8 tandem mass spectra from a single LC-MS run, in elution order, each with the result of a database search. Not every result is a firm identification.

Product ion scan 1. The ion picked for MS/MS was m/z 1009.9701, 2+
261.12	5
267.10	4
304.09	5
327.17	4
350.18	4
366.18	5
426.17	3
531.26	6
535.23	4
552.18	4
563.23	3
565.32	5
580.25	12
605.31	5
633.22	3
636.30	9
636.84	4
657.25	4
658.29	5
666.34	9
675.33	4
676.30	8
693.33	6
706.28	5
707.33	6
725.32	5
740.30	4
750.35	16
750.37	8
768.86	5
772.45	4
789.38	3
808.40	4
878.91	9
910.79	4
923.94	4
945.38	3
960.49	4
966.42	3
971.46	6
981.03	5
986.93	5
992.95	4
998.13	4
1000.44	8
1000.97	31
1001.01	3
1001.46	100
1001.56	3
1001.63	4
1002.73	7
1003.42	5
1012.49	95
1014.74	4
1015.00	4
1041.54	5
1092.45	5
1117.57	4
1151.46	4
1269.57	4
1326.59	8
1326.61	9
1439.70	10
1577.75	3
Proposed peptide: QGQEHIGSSC(+71.04)SFAEQALR - 0.60
Fragment ions:
1001.46	p-NH3²⁺
1000.97	p-H2O²⁺
750.35	b7
580.25	b5
1439.70	y13
1326.61	y12
676.30	b6-NH3
693.33	b6
1269.57	y11
675.33	b6-H2O
563.23	b5-NH3
426.17	b4-NH3

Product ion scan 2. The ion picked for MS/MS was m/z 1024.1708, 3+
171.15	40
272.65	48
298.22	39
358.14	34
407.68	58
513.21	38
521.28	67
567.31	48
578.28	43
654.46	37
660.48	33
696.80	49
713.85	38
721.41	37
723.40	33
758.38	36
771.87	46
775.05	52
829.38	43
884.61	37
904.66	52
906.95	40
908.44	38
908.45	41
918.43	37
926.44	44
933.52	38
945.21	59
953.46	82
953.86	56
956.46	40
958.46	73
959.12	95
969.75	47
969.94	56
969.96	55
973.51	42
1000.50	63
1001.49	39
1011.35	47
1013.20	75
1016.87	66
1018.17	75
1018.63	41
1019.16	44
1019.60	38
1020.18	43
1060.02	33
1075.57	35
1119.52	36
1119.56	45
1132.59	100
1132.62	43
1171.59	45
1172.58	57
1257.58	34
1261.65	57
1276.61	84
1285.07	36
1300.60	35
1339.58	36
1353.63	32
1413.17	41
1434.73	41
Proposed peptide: VVVC(+71.04)QEHSC(+71.04)KPGQVC(+71.04)QPSGGILSC(+71.04)VTK - 0.60
Fragment ions:
953.46	b8
1018.17	p-H2O³⁺
521.28	y4
969.96	b16²⁺
1171.59	y21²⁺
1132.62	y11
1434.73	y13
908.45	y17²⁺
171.15	a2
721.41	y6

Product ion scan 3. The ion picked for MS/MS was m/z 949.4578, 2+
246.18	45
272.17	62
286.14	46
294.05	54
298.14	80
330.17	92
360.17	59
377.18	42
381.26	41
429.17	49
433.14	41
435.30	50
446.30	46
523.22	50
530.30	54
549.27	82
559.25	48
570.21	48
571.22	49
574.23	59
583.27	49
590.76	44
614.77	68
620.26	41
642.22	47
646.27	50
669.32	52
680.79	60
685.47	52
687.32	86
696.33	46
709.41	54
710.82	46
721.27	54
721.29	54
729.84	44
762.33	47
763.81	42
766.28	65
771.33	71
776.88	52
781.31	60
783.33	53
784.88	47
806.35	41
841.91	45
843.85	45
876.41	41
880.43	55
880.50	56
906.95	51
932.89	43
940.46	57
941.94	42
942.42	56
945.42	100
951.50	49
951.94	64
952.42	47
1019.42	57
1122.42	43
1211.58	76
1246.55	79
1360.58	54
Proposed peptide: SEILDESEDYRDTVVK - 0.90
Precursor mass error: +3.0 ppm; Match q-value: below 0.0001; Source protein: Metal transporter CNNM3 (CNNM3, Q8NE01); Species: Homo sapiens
Fragment ions:
330.17	b3
687.32	b6
1211.58	y10
940.46	p-H2O²⁺
880.50	y7
669.32	b6-H2O
784.88	y13²⁺
446.30	y4
246.18	y2
876.41	b15²⁺

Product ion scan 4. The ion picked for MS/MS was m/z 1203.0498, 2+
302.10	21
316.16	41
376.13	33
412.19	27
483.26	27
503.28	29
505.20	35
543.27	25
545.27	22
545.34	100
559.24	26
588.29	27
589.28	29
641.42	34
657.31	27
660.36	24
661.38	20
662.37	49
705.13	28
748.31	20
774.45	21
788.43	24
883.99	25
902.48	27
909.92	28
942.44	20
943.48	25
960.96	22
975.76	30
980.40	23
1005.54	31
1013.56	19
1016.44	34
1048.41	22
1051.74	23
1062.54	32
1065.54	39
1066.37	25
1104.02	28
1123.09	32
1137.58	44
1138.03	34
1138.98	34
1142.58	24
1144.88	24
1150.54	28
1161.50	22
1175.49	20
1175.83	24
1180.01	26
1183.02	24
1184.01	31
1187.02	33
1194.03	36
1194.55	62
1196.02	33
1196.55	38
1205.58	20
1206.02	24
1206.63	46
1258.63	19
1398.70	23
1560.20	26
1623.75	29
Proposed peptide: NSC(+71.04)IVC(+71.04)NMGHSNTEIDVASLR - 0.90
Precursor mass error: -3.5 ppm; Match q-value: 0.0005; Source protein: Adenosylhomocysteinase 3 (AHCYL2, Q96HN2); Species: Homo sapiens
Fragment ions:
545.34	y5
1194.55	p-NH3²⁺
1194.03	p-H2O²⁺
376.13	b3
902.48	y8
588.29	b5
660.36	y6
1398.70	y13

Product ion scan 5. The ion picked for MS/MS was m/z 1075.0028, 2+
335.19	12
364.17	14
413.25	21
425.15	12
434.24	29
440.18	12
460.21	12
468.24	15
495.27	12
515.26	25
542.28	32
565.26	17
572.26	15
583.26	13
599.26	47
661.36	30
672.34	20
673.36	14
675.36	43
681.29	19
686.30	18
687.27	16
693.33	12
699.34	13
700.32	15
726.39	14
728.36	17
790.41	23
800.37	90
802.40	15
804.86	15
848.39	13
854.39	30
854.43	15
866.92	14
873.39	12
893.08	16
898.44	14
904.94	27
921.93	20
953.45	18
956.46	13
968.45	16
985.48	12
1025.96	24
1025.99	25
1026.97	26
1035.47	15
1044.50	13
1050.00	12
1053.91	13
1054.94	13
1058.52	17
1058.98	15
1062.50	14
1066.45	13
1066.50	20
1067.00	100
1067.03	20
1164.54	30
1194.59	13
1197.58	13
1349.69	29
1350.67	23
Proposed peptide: VPNNC(+71.04)VSSIENMENISTAR - 0.90
Precursor mass error: -1.4 ppm; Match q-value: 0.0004; Source protein: RUN domain-containing protein 3A (RUNDC3A, Q59EK9); Species: Homo sapiens
Fragment ions:
599.26	b5
1164.54	y10
661.36	y6
854.39	b8-H2O
434.24	y4
790.41	y7
1066.50	p-NH3²⁺
681.29	b6-NH3
968.45	b9-NH3
985.48	b9
Probably mixed in: EVIAEEEPPTVTEPLPENR/2 at m/z 1075.04, with y4 515.26, b5 542.28, b7 800.37, b11 1194.59

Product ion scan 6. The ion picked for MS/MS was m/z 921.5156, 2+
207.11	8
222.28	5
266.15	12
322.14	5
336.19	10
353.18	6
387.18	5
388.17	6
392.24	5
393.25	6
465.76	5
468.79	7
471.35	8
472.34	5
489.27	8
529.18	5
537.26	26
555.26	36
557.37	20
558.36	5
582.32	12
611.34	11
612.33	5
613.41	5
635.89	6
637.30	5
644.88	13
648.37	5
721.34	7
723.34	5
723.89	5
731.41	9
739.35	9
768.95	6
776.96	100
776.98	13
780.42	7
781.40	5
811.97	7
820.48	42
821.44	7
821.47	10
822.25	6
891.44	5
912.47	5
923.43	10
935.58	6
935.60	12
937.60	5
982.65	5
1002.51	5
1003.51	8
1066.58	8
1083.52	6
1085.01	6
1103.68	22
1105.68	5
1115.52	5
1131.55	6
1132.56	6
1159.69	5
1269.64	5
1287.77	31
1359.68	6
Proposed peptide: MASPPAPSPAPPAISPIIK - 0.90
Precursor mass error: +2.5 ppm; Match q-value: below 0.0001; Source protein: Cdc42 effector protein 1 (CDC42EP1, Q00587); Species: Homo sapiens
Fragment ions:
776.96	y16²⁺
820.48	y17²⁺
555.26	b6
1287.77	y13
1103.68	y11
557.37	y5
266.15	int. PPA
935.60	y9
739.35	b8
721.34	b8-H2O
811.97	y17-NH3²⁺
1083.52	b12-H2O
353.18	int. ASPP

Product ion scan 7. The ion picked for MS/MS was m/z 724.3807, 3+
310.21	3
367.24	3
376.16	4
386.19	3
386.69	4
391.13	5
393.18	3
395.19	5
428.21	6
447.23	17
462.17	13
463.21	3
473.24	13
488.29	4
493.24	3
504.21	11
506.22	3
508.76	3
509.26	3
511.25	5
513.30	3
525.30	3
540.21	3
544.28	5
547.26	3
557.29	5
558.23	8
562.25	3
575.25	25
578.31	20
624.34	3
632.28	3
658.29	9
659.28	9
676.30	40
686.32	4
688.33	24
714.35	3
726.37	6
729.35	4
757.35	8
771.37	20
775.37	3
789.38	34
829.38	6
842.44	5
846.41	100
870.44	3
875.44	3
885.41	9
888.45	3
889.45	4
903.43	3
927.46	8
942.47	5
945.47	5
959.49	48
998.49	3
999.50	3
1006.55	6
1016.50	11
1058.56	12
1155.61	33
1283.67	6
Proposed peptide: IM(+15.99)DQAITVGAPVIGLNDSGGAR - 0.99
Precursor mass error: +6.9 ppm; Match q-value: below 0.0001; Source protein: Propionyl-CoA carboxylase beta chain, mitochondrial (PCCB, P05166); Species: Homo sapiens
Fragment ions:
846.41	y9
959.49	y10
676.30	y7
789.38	b7
1155.61	y12
575.25	b5
688.33	b6
771.37	b7-H2O
578.31	y12²⁺
447.23	y5
462.17	int. M(+15.99)DQA
1058.56	y11
504.21	b4
1016.50	b10
659.28	y7-NH3
658.29	y7-H2O
927.46	b9-H2O
558.23	b5-NH3
428.21	int. DQAI
1283.67	y14
829.38	y9-NH3
942.47	y10-NH3
945.47	b9
395.19	y8²⁺
391.13	int. M(+15.99)DQ
511.25	b5-CH4SO
376.16	b3
547.26	a5
888.45	b8
624.34	b6-CH4SO
562.25	y6
870.44	b8-H2O
386.19	y8-H2O²⁺
999.50	b10-NH3
998.49	b10-H2O
310.21	int. PVI
367.24	int. PVIG

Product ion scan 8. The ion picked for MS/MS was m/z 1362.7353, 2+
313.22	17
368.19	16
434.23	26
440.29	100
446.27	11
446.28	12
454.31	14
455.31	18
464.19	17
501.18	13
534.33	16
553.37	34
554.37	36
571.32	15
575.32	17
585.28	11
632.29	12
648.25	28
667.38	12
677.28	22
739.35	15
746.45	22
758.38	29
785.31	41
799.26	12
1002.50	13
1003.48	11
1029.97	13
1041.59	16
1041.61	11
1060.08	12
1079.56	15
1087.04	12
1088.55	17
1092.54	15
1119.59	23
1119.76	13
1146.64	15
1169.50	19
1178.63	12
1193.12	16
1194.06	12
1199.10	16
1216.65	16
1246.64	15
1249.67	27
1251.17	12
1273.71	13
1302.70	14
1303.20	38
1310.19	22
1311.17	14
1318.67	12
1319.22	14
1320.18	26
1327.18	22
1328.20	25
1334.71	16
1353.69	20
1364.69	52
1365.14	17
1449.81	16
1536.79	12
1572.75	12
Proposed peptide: NILVIPDLYLNAGGVTVSYFEWLK - 0.60 or HALHC(+71.04)TILASAGQQRSRMLATLFK - 0.10
Fragment ions under the best match:
440.29	b4
553.37	b5
313.22	a3
575.32	y4
1041.59	b9
446.27	y3

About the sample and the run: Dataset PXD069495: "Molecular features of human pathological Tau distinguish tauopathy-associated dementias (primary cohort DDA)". The sample under study is from Homo sapiens. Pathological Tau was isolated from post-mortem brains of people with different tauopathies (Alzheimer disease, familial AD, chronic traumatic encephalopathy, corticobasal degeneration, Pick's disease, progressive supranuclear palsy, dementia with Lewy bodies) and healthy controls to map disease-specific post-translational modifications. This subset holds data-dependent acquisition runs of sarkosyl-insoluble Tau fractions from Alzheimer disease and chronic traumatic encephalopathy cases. The sample: material: cerebral cortex; clinical group: Alzheimer disease; extract: sarkosyl-insoluble fraction. Cleaved with trypsin. Measured on timsTOF Pro.